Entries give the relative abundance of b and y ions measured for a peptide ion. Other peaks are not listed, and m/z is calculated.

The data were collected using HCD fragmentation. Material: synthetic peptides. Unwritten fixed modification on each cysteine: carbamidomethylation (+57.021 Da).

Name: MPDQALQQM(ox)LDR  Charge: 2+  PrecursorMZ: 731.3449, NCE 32
919.4666 / 1.000 = y7 | 806.3825 / 0.935 = y6 | 990.5037 / 0.906 = y8 | 665.8246 / 0.848 = y11++ | 175.1190 / 0.706 = y1
1233.5892 / 0.695 = y10 | 678.3239 / 0.647 = y5 | 1118.5623 / 0.462 = y9 | 344.1275 / 0.430 = b3 | 543.2231 / 0.373 = b5
472.1860 / 0.317 = b4 | 1330.6420 / 0.281 = y11 | 290.1459 / 0.237 = y2 | 550.2654 / 0.224 = y4 | 403.2299 / 0.214 = y3
229.1005 / 0.193 = b2 | 656.3073 / 0.146 = b6 | 784.3658 / 0.089 = b7 | 559.7848 / 0.050 = y9++ | 403.6949 / 0.026 = y6++

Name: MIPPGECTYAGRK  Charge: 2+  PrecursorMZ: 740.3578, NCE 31
618.2955 / 1.000 = y11++ | 569.7691 / 0.150 = y10++ | 1235.5837 / 0.078 = y11 | 1138.5310 / 0.061 = y10 | 245.1318 / 0.026 = b2
1041.4781 / 0.018 = y9 | 855.4141 / 0.015 = y7 | 521.2427 / 0.012 = y9++ | 147.1128 / 0.011 = y1 | 674.8375 / 0.009 = y12++
984.4567 / 0.008 = y8 | 360.2354 / 0.006 = y3 | 594.3358 / 0.006 = y5 | 1333.6028 / 0.005 = b12

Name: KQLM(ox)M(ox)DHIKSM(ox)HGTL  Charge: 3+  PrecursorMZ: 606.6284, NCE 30
579.2939 / 1.000 = b9++ | 520.2713 / 0.411 = y9++ | 233.1496 / 0.324 = y2 | 781.3622 / 0.301 = y13++ | 789.3923 / 0.263 = y7
458.7044 / 0.257 = b7++ | 845.3915 / 0.242 = y14++ | 764.8571 / 0.190 = b12++ | 515.2465 / 0.159 = b8++ | 779.3427 / 0.136 = b6
661.2974 / 0.121 = y6 | 132.1019 / 0.112 = y1 | 427.2299 / 0.104 = y4

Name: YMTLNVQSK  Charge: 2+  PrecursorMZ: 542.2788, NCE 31
789.4465 / 1.000 = y7 | 575.3148 / 0.258 = y5 | 688.3988 / 0.227 = y6 | 920.4870 / 0.187 = y8 | 295.1111 / 0.177 = b2
362.2034 / 0.113 = y3 | 461.2718 / 0.097 = y4 | 234.1448 / 0.075 = y2 | 396.1588 / 0.061 = b3 | 147.1128 / 0.049 = y1
460.7471 / 0.013 = y8++ | 395.2269 / 0.011 = y7++ | 344.7030 / 0.005 = y6++ | 623.2858 / 0.004 = b5

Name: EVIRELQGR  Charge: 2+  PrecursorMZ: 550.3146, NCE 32
485.7932 / 1.000 = y8++ | 602.3256 / 0.669 = y5 | 175.1190 / 0.534 = y1 | 229.1183 / 0.500 = b2 | 473.2831 / 0.482 = y4
868.4887 / 0.312 = b7 | 925.5101 / 0.291 = b8 | 232.1404 / 0.275 = y2 | 360.1990 / 0.254 = y3 | 740.4301 / 0.250 = b6
627.3461 / 0.198 = b5 | 498.3035 / 0.177 = b4 | 436.2591 / 0.141 = y7++ | 379.7170 / 0.097 = y6++ | 342.2024 / 0.040 = b3
758.4268 / 0.035 = y6 | 463.2587 / 0.031 = b8++

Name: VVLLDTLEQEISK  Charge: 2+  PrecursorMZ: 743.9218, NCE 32
199.1441 / 1.000 = b2 | 1062.5314 / 0.682 = y9 | 312.2282 / 0.522 = b3 | 1175.6154 / 0.400 = y10 | 1288.6995 / 0.351 = y11
947.5044 / 0.279 = y8 | 733.3727 / 0.241 = y6 | 604.3301 / 0.165 = y5 | 846.4567 / 0.158 = y7 | 234.1448 / 0.128 = y2
476.2715 / 0.099 = y4 | 147.1128 / 0.073 = y1 | 347.2289 / 0.073 = y3 | 588.3113 / 0.026 = y10++ | 425.3122 / 0.024 = b4
540.3392 / 0.022 = b5

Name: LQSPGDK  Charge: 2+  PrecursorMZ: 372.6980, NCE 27
503.2460 / 1.000 = y5 | 416.2140 / 0.407 = y4 | 242.1499 / 0.306 = b2 | 631.3046 / 0.243 = y6 | 147.1128 / 0.201 = y1
319.1612 / 0.127 = y3 | 262.1397 / 0.075 = y2 | 208.6106 / 0.051 = y4++ | 329.1819 / 0.039 = b3

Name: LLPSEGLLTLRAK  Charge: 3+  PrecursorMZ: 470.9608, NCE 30
592.8535 / 1.000 = y11++ | 588.3828 / 0.275 = y5 | 701.4669 / 0.212 = y6 | 544.3271 / 0.172 = y10++ | 227.1754 / 0.162 = b2
871.5724 / 0.150 = y8 | 1087.6470 / 0.126 = y10 | 1000.6149 / 0.108 = y9 | 487.3351 / 0.091 = y4 | 500.8111 / 0.064 = y9++
597.3243 / 0.055 = b6 | 814.5509 / 0.046 = y7 | 374.2510 / 0.045 = y3 | 436.2898 / 0.034 = y8++ | 294.6950 / 0.032 = y5++
147.1128 / 0.027 = y1 | 649.3956 / 0.024 = y12++ | 351.2371 / 0.023 = y6++ | 218.1499 / 0.019 = y2 | 540.3028 / 0.005 = b5
407.7791 / 0.004 = y7++

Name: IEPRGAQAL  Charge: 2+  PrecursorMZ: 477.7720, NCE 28
712.4100 / 1.000 = y7 | 243.1339 / 0.281 = b2 | 752.4050 / 0.184 = b7 | 823.4421 / 0.147 = b8 | 132.1019 / 0.124 = y1
203.1390 / 0.114 = y2 | 356.7086 / 0.108 = y7++ | 841.4526 / 0.084 = y8 | 376.7061 / 0.039 = b7++ | 624.3464 / 0.030 = b6
412.2247 / 0.026 = b8++ | 553.3093 / 0.018 = b5 | 615.3573 / 0.008 = y6 | 496.2878 / 0.008 = b4 | 331.1976 / 0.004 = y3

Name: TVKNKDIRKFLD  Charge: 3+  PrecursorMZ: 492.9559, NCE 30
396.2423 / 1.000 = y6++ | 638.8723 / 0.589 = y10++ | 686.3832 / 0.206 = b6 | 574.8248 / 0.129 = y9++ | 201.1234 / 0.073 = b2
688.4064 / 0.058 = y11++ | 134.0448 / 0.053 = y1 | 615.8695 / 0.049 = b10++ | 478.2878 / 0.039 = b8++ | 672.4115 / 0.030 = b11++
791.4774 / 0.028 = y6 | 247.1288 / 0.023 = y2 | 906.5043 / 0.022 = y7 | 443.2613 / 0.022 = b4 | 517.8033 / 0.018 = y8++
571.3562 / 0.016 = b5 | 542.3353 / 0.015 = b9++ | 1148.6422 / 0.015 = y9 | 678.3933 / 0.012 = y5 | 1034.5994 / 0.010 = y8
453.7558 / 0.007 = y7++

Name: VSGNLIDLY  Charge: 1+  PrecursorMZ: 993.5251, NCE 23
812.4512 / 1.000 = b8 | 584.3402 / 0.866 = b6 | 699.3672 / 0.808 = b7 | 471.2562 / 0.395 = b5 | 523.2762 / 0.064 = y4
807.4247 / 0.062 = y7 | 636.3603 / 0.062 = y5 | 358.1721 / 0.048 = b4 | 894.4567 / 0.027 = y8 | 750.4033 / 0.027 = y6
295.1652 / 0.019 = y2 | 410.1922 / 0.011 = y3 | 187.1077 / 0.002 = b2

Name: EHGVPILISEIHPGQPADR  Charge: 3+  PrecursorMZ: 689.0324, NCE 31
740.3686 / 1.000 = y7 | 821.9492 / 0.904 = y15++ | 324.1302 / 0.548 = b3 | 267.1088 / 0.476 = b2 | 423.1987 / 0.347 = b4
877.4275 / 0.347 = y8 | 1206.5862 / 0.217 = y11 | 175.1190 / 0.193 = y1 | 458.2358 / 0.179 = y4 | 899.9941 / 0.160 = y17++
716.8808 / 0.149 = y13++ | 990.5115 / 0.127 = y9 | 1319.6703 / 0.103 = y12 | 439.2174 / 0.092 = y8++ | 603.7968 / 0.088 = y11++
660.3387 / 0.083 = y12++ | 643.3158 / 0.072 = y6 | 370.6879 / 0.066 = y7++ | 1119.5542 / 0.061 = y10 | 746.4196 / 0.059 = b7
773.4229 / 0.050 = y14++ | 1432.7543 / 0.047 = y13 | 633.3355 / 0.044 = b6 | 871.4834 / 0.036 = y16++ | 1188.6624 / 0.035 = b11
1075.5782 / 0.034 = b10 | 495.7594 / 0.029 = y9++ | 859.5036 / 0.028 = b8 | 663.3643 / 0.023 = b12++ | 586.2944 / 0.022 = y5
361.1830 / 0.014 = y3 | 560.2807 / 0.014 = y10++ | 373.7134 / 0.013 = b7++ | 946.5356 / 0.012 = b9 | 473.7715 / 0.010 = b9++
804.4307 / 0.010 = b15++

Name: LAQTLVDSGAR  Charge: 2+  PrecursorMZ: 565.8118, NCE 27
604.3049 / 1.000 = y6 | 818.4366 / 0.753 = y8 | 505.2365 / 0.562 = y5 | 717.3890 / 0.473 = y7 | 473.7513 / 0.291 = y9++
390.2096 / 0.245 = y4 | 313.1870 / 0.224 = b3 | 185.1284 / 0.222 = b2 | 946.4952 / 0.207 = y9 | 414.2347 / 0.171 = b4
527.3188 / 0.119 = b5 | 1017.5323 / 0.089 = y10 | 303.1775 / 0.052 = y3 | 175.1190 / 0.031 = y1 | 626.3872 / 0.028 = b6
246.1561 / 0.025 = y2 | 359.1981 / 0.021 = y7++ | 741.4141 / 0.009 = b7 | 409.7220 / 0.007 = y8++ | 302.6561 / 0.006 = y6++

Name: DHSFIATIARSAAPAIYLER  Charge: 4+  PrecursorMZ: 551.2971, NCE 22
755.3940 / 1.000 = b15++ | 580.3090 / 0.811 = y4 | 671.3491 / 0.761 = b13++ | 417.2456 / 0.319 = y3 | 290.6581 / 0.289 = y4++
811.9361 / 0.253 = b16++ | 431.2451 / 0.234 = y7++ | 693.3930 / 0.174 = y5 | 347.2001 / 0.148 = y5++ | 304.1616 / 0.121 = y2
635.8306 / 0.094 = b12++ | 480.2528 / 0.074 = b14+++ | 764.4301 / 0.064 = y6 | 503.9318 / 0.055 = b15+++ | 541.6265 / 0.051 = b16+++
719.8755 / 0.051 = b14++ | 447.9019 / 0.044 = b13+++ | 772.3624 / 0.043 = b7 | 659.3673 / 0.043 = y12++ | 766.4332 / 0.039 = y14++
600.2776 / 0.037 = b5 | 253.0931 / 0.036 = b2 | 861.4828 / 0.028 = y7 | 893.4678 / 0.027 = b17++ | 595.9810 / 0.025 = b17+++
715.9094 / 0.022 = y13++ | 1341.6909 / 0.022 = b13 | 175.1190 / 0.018 = y1 | 487.1936 / 0.018 = b4 | 209.1264 / 0.016 = y3++
801.9517 / 0.011 = y15++ | 556.7960 / 0.010 = b10++ | 1270.6538 / 0.009 = b12 | 885.4465 / 0.009 = b8 | 340.1252 / 0.009 = b3
466.7636 / 0.008 = y8++ | 386.6848 / 0.008 = b7++ | 424.2228 / 0.007 = b12+++ | 633.6756 / 0.007 = b18+++ | 443.2269 / 0.005 = b8++
336.1610 / 0.005 = b6++ | 511.2912 / 0.005 = y14+++